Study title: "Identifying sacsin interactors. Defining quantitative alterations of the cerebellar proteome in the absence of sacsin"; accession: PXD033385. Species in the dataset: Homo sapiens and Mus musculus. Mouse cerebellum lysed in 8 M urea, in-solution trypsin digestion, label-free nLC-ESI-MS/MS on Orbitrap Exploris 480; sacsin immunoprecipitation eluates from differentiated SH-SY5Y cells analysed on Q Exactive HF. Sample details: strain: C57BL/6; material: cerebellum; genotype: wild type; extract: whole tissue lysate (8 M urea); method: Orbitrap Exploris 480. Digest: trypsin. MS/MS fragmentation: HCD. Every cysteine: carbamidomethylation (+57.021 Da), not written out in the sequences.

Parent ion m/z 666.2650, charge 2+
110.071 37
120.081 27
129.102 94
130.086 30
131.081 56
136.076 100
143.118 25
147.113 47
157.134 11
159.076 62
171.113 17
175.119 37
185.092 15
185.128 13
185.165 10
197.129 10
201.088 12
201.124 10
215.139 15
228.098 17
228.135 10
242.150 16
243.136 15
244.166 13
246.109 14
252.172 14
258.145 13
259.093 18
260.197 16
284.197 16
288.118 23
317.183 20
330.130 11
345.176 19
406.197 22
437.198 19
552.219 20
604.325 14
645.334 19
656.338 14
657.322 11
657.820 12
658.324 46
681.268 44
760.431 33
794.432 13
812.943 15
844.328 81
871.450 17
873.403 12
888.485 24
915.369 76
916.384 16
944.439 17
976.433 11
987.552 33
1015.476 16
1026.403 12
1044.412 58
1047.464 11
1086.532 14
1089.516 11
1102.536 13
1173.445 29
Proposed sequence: SAEEAYEDMMR
Certainty: near certain, 99%
Formula: C53H82N14O22S2; Theoretical neutral mass: 1330.5170 Da; Error: -1.1 ppm; Bond coverage: 8 of 10; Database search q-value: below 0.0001; Taxon: Mus musculus; Neutral mass: 1330.515 Da
Labelled peaks: {"imm. Y": 136.08, "y6": 844.33, "y7": 915.37, "b2": 159.08, "y8": 1044.41, "a2": 131.08, "y5": 681.27, "y1": 175.12, "y9": 1173.45, "b3": 288.12, "y4": 552.22, "y3": 437.20, "y8-H2O": 1026.40, "internal AEE": 330.13}